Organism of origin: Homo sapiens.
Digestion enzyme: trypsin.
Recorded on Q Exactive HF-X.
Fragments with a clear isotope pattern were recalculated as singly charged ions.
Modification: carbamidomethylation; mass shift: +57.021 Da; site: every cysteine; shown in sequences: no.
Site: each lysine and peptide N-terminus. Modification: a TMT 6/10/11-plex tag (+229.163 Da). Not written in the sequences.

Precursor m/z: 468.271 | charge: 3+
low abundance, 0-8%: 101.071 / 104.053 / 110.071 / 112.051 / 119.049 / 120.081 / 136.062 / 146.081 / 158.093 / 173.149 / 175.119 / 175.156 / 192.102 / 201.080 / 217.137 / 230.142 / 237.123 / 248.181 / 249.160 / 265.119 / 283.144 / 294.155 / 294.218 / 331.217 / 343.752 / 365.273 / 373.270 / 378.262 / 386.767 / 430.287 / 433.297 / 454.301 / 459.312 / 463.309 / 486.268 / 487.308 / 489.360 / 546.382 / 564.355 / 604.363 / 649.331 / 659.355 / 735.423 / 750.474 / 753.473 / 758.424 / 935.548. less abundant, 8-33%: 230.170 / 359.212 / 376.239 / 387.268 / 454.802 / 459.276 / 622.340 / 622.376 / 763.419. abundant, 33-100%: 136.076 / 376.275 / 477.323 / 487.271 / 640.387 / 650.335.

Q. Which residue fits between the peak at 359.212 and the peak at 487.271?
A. Difference 128.059, in line with glutamine (Q) (residue mass 128.059).

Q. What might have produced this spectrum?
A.
  EQYLYTK - 0.99

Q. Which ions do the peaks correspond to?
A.
ion	m/z
y1 +K	376.28
y2 +T	477.32
y3 +Y	640.39
y4 +L	753.47
b1 +E	359.21
b2 +Q	487.27
b3 +Y	650.34
b4 +L	763.42
y2-H2O	459.31
y3-H2O	622.38
a1	331.22
a2	459.28
a3	622.34
a4	735.42
int(YT-CO)	237.12
int(YT)	265.12
imm(Q)	101.07
imm(Y)	136.08
intact tag	230.17